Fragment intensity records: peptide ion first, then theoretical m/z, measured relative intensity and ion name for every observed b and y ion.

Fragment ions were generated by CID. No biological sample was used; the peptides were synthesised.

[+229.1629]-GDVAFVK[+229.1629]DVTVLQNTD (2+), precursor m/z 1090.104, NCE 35
349.135 1 y3
402.219 24 b2
477.194 2 y4
501.287 12 b3
572.324 22 b4
590.278 5 y5
645.877 84 b8^2+
681.377 4 y10^2+
689.346 4 y6
695.411 39 b9^2+
719.393 23 b5
745.935 47 b10^2+
790.394 9 y7
795.469 100 b11^2+
804.446 7 y12^2+
818.461 18 b6
839.964 10 y13^2+
852.011 95 b12^2+
889.463 16 y8
916.040 93 b13^2+
947.012 18 y15^2+
973.062 61 b14^2+
1004.490 12 y9
1023.585 46 b15^2+
1175.719 16 b7
1290.746 44 b8
1361.747 11 y10
1389.814 17 b9
1460.816 6 y11
1490.862 15 b10
1589.930 21 b11
1607.884 6 y12
1678.921 4 y13
1703.014 16 b12
1777.990 10 y14
1893.017 1 y15

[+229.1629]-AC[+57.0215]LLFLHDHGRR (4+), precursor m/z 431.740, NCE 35
175.119 3 y1
259.800 2 y6^3+
263.154 19 y4^2+
297.495 2 y7^3+
301.207 2 b1
320.667 2 y5^2+
346.518 14 y8^3+
384.212 8 y9^3+
388.242 2 y3
389.197 14 y6^2+
421.907 4 y10^3+
445.739 20 y7^2+
461.238 13 b2
465.246 1 b10^3+
475.251 1 y11^3+
517.280 6 b11^3+
519.273 100 y8^2+
525.300 8 y4
542.812 7 b7^2+
574.322 31 b3
575.815 20 y9^2+
600.326 12 b8^2+
632.357 1 y10^2+
687.406 9 b4
834.474 2 b5

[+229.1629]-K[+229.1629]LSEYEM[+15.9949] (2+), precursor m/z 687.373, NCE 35
458.797 29 b4^2+
540.329 18 b5^2+
587.428 6 b1
604.850 100 b6^2+
916.587 6 b4

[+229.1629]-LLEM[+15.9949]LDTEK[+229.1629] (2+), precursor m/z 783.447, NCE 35
343.254 22 b1
376.276 29 y1
456.338 17 b2
505.318 8 y2
585.381 34 b3
606.366 100 y3
721.393 18 y4
732.416 10 b4
834.477 9 y5
845.500 6 b5
960.527 64 b6
981.512 15 y6
1061.575 4 b7
1110.555 10 y7
1190.618 11 b8
1223.639 15 y8

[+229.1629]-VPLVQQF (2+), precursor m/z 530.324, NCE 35
166.086 3 y1
294.145 36 y2
329.239 35 b1
422.203 37 y3
426.291 2 b2
521.272 41 y4
539.375 35 b3
638.444 100 b4
731.409 36 y6
766.502 80 b5
894.561 5 b6

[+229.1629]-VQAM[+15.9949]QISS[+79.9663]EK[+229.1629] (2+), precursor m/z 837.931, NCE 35
329.239 30 b1
376.276 69 y1
436.720 4 y5^2+
457.297 36 b2
500.749 6 y6^2+
505.318 100 y2
528.334 26 b3
574.267 27 y7^2+
609.786 8 y8^2+
672.317 11 y3
673.815 10 y9^2+
675.370 16 b4
759.349 63 y4
803.428 40 b5
872.433 18 y5
916.512 52 b6
1000.491 4 y6
1003.544 14 b7
1147.527 7 y7
1170.543 3 b8
1218.564 6 y8
1299.585 9 b9
1346.622 1 y9

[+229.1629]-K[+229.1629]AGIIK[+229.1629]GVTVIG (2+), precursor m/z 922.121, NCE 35
488.308 1 y5
587.428 12 b1
593.392 1 y10^2+
628.911 2 y11^2+
649.960 19 b6^2+
658.465 4 b2
678.471 13 b7^2+
715.487 5 b3
728.005 36 b8^2+
778.529 73 b9^2+
828.571 100 b4
884.605 47 b11^2+
902.587 6 y7
941.655 7 b5
1015.671 4 y8
1128.755 2 y9
1185.777 4 y10
1256.814 7 y11
1298.913 2 b6

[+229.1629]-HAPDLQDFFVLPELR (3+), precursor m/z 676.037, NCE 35
288.203 5 y2
325.677 3 b4^2+
367.229 1 b1
382.219 3 b5^2+
437.263 2 y7^2+
438.266 4 b2
446.248 17 b6^2+
503.761 42 b7^2+
510.797 2 y8^2+
514.298 76 y4
568.311 3 y9^2+
577.296 72 b8^2+
627.382 53 y5
632.340 9 y10^2+
650.346 6 b4
650.830 100 b9^2+
700.364 100 b10^2+
726.451 51 y6
756.906 83 b11^2+
763.430 6 b5
794.922 2 y13^2+
805.432 1 b12^2+
869.954 5 b13^2+
873.519 36 y7
891.489 5 b6
926.496 4 b14^2+
1006.516 4 b7
1020.588 10 y8
1135.615 10 y9
1153.584 4 b8
1263.673 1 y10

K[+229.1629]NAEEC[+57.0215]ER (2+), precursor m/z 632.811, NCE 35
297.121 4 y4^2+
304.162 4 y2
336.698 1 b4^2+
401.219 7 b5^2+
454.182 7 y7^2+
464.192 65 y3
472.308 29 b2
481.234 2 b6^2+
543.345 21 b3
545.755 10 b7^2+
593.235 75 y4
672.388 100 b4
722.277 9 y5
793.315 14 y6
801.430 66 b5
907.357 5 y7
961.461 18 b6
1090.504 50 b7

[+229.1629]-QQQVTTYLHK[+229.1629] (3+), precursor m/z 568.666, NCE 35
188.642 2 y1^2+
257.171 30 y2^2+
313.713 16 y3^2+
358.229 6 b1
376.276 59 y1
395.245 9 y4^2+
445.768 12 y5^2+
486.287 11 b2
496.292 12 y6^2+
513.335 100 y2
614.346 15 b3
626.419 29 y3
664.862 23 b9^2+
673.885 16 y9^2+
713.414 13 b4
789.482 14 y4
814.462 8 b5
890.530 6 y5
915.510 12 b6
991.577 3 y6
1078.573 16 b7
1191.657 13 b8

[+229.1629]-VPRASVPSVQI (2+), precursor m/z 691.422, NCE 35
260.160 2 y2
329.239 9 b1
370.734 1 b5^2+
420.269 2 b6^2+
468.795 3 b7^2+
512.311 8 b8^2+
543.314 12 y5
561.845 17 b9^2+
582.393 2 b3
625.875 100 b10^2+
642.382 3 y6
653.430 1 b4
740.462 2 b5
839.530 21 b6
1023.615 4 b8
1053.605 27 y10
1122.683 15 b9

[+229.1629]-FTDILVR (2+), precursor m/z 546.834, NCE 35
175.119 9 y1
274.187 1 y2
377.239 5 b1
387.271 2 y3
478.286 2 b2
500.355 100 y4
593.313 93 b3
615.382 2 y5
706.397 16 b4
716.430 7 y6
819.481 28 b5
918.550 19 b6

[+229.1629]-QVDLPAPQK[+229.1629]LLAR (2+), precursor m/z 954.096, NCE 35
358.229 13 b1
359.240 2 y3
457.297 9 b2
472.324 2 y4
527.850 4 y7^2+
572.324 100 b3
611.895 8 y9^2+
668.437 55 y10^2+
685.408 26 b4
718.437 1 b9^2+
725.951 4 y11^2+
775.485 10 y12^2+
782.461 10 b5
829.582 2 y5
831.521 6 b11^2+
853.498 11 b6
867.040 8 b12^2+
1054.693 17 y7
1078.609 1 b8
1125.731 4 y8
1222.783 69 y9
1335.867 93 y10
1435.867 2 b9
1450.894 15 y11
1548.951 2 b10
1549.963 13 y12
1662.035 2 b11
1733.073 7 b12

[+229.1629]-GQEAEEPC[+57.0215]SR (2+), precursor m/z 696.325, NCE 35
262.151 2 y2
287.192 2 b1
415.250 10 b2
422.182 1 y3
424.682 2 y7^2+
519.234 94 y4
544.293 21 b3
553.233 1 y9^2+
615.330 20 b4
648.277 40 y5
744.373 47 b5
777.320 4 y6
848.357 23 y7
873.415 100 b6
970.468 1 b7
977.399 8 y8
1105.458 2 y9
1130.499 3 b8
1217.531 6 b9